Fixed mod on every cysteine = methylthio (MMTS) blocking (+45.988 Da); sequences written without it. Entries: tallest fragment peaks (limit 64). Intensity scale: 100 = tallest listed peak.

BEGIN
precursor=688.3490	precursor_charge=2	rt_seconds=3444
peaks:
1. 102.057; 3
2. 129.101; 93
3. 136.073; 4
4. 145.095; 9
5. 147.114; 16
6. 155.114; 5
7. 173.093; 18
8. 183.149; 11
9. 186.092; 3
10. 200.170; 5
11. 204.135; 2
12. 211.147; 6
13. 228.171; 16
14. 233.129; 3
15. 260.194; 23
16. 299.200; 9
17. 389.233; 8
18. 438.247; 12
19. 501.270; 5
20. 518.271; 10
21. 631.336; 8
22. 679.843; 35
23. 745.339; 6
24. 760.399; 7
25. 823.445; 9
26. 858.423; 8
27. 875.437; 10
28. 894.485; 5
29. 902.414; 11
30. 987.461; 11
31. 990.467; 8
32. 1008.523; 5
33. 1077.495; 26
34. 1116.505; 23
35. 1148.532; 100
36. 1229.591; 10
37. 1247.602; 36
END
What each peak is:
y1+	147.114
y2+	260.194
y3+	389.233
y6+	760.399
y7+	875.437
y8+	990.467
y9+	1077.495
y10+	1148.532
y11+	1247.602
b2+	228.171
b5+	501.270
b7+	745.339
b8+	858.423
b9+	987.461
b10+	1116.505
b11+	1229.591
y1-H2O+	129.101
b2-NH3+	211.147
precursor-NH3++	679.843
Match: KVASDDEIEELK (confidence 99%)
Mods: none; Precursor mass error: -3.2 ppm; Explained intensity: 77%; Cleavages seen: 11 of 11; Protein: F-BAR domain-containing protein (HPBE_LOCUS9834, A0A3P7ZEG5); Observed mass: 1374.683 Da; Termini: one end was not made by the enzyme; Order taken from the database: none

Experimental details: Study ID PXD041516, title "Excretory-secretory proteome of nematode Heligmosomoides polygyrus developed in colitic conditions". Sample organism: Heligmosomoides polygyrus bakeri. Recorded for this sample: material: excretory-secretory products; time: L4 stage (6 days post infection). Enzyme used for proteolysis: trypsin. MS/MS acquired on LTQ Orbitrap Elite.